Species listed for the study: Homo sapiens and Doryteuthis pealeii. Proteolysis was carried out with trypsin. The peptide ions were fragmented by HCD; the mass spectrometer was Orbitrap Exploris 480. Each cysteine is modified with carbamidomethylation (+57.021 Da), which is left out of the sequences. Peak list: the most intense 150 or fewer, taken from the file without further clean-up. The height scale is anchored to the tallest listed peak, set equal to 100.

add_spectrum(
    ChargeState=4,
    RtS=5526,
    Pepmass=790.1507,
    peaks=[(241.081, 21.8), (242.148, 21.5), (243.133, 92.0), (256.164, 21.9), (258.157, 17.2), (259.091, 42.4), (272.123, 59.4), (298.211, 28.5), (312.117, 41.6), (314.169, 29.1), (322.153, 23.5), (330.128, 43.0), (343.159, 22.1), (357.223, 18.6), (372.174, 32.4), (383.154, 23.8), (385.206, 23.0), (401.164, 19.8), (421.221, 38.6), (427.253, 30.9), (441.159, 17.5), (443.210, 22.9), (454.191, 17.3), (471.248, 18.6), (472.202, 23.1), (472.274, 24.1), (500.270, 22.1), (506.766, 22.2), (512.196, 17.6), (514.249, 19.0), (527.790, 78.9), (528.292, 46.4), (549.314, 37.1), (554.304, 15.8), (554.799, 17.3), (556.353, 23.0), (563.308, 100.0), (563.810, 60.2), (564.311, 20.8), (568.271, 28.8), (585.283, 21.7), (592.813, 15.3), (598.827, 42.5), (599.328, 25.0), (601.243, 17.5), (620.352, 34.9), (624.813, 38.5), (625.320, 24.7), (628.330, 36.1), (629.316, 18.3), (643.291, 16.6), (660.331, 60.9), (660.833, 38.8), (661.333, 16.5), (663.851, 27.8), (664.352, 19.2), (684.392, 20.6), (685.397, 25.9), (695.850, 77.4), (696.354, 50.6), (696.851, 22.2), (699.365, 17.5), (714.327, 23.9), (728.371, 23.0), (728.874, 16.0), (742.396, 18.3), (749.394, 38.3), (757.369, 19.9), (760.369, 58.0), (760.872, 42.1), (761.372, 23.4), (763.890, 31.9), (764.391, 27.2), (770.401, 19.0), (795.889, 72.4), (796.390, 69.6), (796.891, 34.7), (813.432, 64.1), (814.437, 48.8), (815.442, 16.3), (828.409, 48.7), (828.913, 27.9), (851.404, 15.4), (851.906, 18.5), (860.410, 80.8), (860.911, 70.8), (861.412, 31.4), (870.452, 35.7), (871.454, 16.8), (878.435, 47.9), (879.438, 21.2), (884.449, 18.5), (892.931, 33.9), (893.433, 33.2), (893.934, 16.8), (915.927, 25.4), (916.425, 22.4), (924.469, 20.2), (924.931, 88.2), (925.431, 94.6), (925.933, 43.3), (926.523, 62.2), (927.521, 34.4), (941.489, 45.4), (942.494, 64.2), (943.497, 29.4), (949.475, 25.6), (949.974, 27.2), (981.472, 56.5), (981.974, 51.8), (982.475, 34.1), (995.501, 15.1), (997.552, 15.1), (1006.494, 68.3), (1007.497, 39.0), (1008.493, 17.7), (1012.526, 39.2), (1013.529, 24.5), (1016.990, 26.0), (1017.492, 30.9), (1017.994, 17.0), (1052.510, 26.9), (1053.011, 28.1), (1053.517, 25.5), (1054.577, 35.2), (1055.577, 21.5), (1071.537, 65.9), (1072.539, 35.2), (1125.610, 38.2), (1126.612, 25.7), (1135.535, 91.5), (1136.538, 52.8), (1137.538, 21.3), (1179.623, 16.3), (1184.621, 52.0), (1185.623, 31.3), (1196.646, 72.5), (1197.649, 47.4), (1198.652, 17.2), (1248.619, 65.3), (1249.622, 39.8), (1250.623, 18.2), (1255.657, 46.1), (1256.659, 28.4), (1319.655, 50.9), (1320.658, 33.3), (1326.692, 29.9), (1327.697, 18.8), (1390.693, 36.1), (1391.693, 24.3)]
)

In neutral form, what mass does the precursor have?
Applying (m/z − 1.00728) × 4 yields 3156.574 Da.

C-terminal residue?
It is arginine (R).

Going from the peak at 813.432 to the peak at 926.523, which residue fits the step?
Spacing 113.091 -> leucine or isoleucine (L/I), residue mass 113.084.

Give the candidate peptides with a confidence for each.
LALEKEELQAALEEAEAALEQEEAKVM(+15.99)R (99%)

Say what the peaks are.
int EE-H2O 241.081
int LQ 242.148
int LE 243.133
int AAL 256.164
y2-CH4SO 258.157
int EE 259.091
int AEA 272.123
b3 298.211
int EEA-H2O 312.117
int ALE 314.169
y2 322.153
int EEA 330.128
int AEAA 343.159
y3-CH4SO 357.223
int EEL 372.174
int AALE 385.206
int EAEA 401.164
y3 421.221
b4 427.253
int ALEE 443.210
int LEKE 500.270
b9 2+ 527.790
b9 2+ 13C 528.292
y4 549.314
b10-H2O 2+ 554.304
b10-NH3 2+ 554.799
y5-CH4SO 556.353
b10 2+ 563.308
b10 2+ 13C 563.810
b10 2+ 13C2 564.311
y9 2+ 568.271
y10-CH4SO 2+ 592.813
b11 2+ 598.827
b11 2+ 13C 599.328
y5 620.352
y10 2+ 624.813
y10 2+ 13C 625.320
y11-CH4SO 2+ 628.330
y11 2+ 660.331
y11 2+ 13C 660.833
y11 2+ 13C2 661.333
y12-CH4SO 2+ 663.851
y12-CH4SO 2+ 13C 664.352
b6 684.392
y6-CH4SO 685.397
y12 2+ 695.850
y12 2+ 13C 696.354
y12 2+ 13C2 696.851
y13-CH4SO 2+ 728.371
y13-CH4SO 2+ 13C 728.874
y6 749.394
y13 2+ 760.369
y13 2+ 13C 760.872
y13 2+ 13C2 761.372
y14-CH4SO 2+ 763.890
y14-CH4SO 2+ 13C 764.391
y14 2+ 795.889
y14 2+ 13C 796.390
y14 2+ 13C2 796.891
b7 813.432
y7-CH4SO 814.437
y7-CH4SO 13C 815.442
y15-CH4SO 2+ 828.409
y15-CH4SO 2+ 13C 828.913
y15-H2O 2+ 851.404
y15-H2O 2+ 13C 851.906
y15 2+ 860.410
y15 2+ 13C 860.911
y15 2+ 13C2 861.412
y7 878.435
y7 13C 879.438
b16 2+ 884.449
y16-CH4SO 2+ 892.931
y16-CH4SO 2+ 13C 893.433
y16-CH4SO 2+ 13C2 893.934
y16-H2O 2+ 915.927
y16-H2O 2+ 13C 916.425
y16 2+ 924.931
y16 2+ 13C 925.431
y16 2+ 13C2 925.933
b8 926.523
b8 13C 927.521
y8-CH4SO 942.494
y8-CH4SO 13C 943.497
y17-CH4SO 2+ 949.475
y17-CH4SO 2+ 13C 949.974
y17 2+ 981.472
y17 2+ 13C 981.974
y17 2+ 13C2 982.475
y8 1006.494
y8 13C 1007.497
y8 13C2 1008.493
y18 2+ 1016.990
y18 2+ 13C 1017.492
y18 2+ 13C2 1017.994
y19 2+ 1052.510
y19 2+ 13C 1053.011
y19 2+ 13C2 1053.517
b9 1054.577
b9 13C 1055.577
y9-CH4SO 1071.537
y9-CH4SO 13C 1072.539
b10 1125.610
b10 13C 1126.612
y9 1135.535
y9 13C 1136.538
y9 13C2 1137.538
b11-NH3 1179.623
y10-CH4SO 1184.621
y10-CH4SO 13C 1185.623
b11 1196.646
b11 13C 1197.649
b11 13C2 1198.652
y10 1248.619
y10 13C 1249.622
y10 13C2 1250.623
y11-CH4SO 1255.657
y11-CH4SO 13C 1256.659
y11 1319.655
y11 13C 1320.658
y12-CH4SO 1326.692
y12-CH4SO 13C 1327.697
y12 1390.693
y12 13C 1391.693

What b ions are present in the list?
b3, b4, b6, b7, b8, b9, b10, b11 and b16.